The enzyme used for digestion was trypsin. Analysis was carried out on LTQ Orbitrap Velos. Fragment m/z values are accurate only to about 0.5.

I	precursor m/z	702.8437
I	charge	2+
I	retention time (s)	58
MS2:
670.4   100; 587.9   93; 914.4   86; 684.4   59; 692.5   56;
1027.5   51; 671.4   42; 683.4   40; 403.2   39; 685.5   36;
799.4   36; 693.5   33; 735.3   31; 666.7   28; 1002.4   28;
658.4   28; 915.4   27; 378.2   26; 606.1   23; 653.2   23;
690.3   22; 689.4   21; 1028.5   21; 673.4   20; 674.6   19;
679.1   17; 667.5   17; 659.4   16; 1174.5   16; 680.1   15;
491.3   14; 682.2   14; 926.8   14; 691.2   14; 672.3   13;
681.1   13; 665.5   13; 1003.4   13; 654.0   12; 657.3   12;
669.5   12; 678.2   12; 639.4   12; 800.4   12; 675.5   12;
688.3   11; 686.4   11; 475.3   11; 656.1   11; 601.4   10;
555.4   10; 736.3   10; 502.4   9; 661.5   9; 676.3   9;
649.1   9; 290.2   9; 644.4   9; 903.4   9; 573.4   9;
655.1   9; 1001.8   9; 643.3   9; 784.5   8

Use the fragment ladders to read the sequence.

In neutral form, the 2+ precursor at m/z 702.8437 has a mass of 1403.673 Da.

y ladder, read from the C-terminal end, beginning with water plus a proton (19.018):
y2 290.2: +271.2 = a gap that could be D + R
y3 403.2: +113.0 = L/I
y4 502.4: +99.2 = V
y5 573.4: +71.0 = A
y6 670.4: +97.0 = P
y7 799.4: +129.0 = E
y8 914.4: +115.0 = D
y9 1027.5: +113.1 = L/I
y10 1174.5: +147.0 = tentatively F, or M(+15.99)
From the last y ion up to MH+: 230.2 = a gap that could be D + D, or E + T, or M + V

b series, N-terminal end first, starting from the mass of a proton (1.007):
b 378.2: +377.2 = a gap (residues unknown)
b 491.3: +113.1 = L/I
b 735.3: +244.0 = a gap that could be D + E, or F + P, or L/I + M, or M(+15.99) + P
b 903.4: +168.1 = a gap that could be A + P
b 1002.4: +99.0 = V
Mass difference, last b ion to MH+ minus H2O: 384.3 = a gap (residues unknown)

So far the sequence reads [230.2 Da][147.0 Da]LDEPAVL[271.2 Da], with masses in place of the unread parts. Read L as L or I.

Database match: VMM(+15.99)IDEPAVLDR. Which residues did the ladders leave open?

230.2: VM, 230.109 by calculation
147.0: M(+15.99), 147.035 by calculation
271.2: DR, 271.128 by calculation
Its calculated mass is 1403.679 Da, and the precursor gives 1403.673.

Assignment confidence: very high, 98%
Marked peaks:
670.4  y6+
587.9  y10++
914.4  y8+
1027.5  y9+
671.4  y6+ M+1
403.2  y3+
799.4  y7+
735.3  b6+
1002.4  b9+
915.4  y8+ M+1
378.2  b3+
1028.5  y9+ M+1
1174.5  y10+
491.3  b4+
1003.4  b9+ M+1
800.4  y7+ M+1
736.3  b6+ M+1
502.4  y4+
290.2  y2+
903.4  b8+
573.4  y5+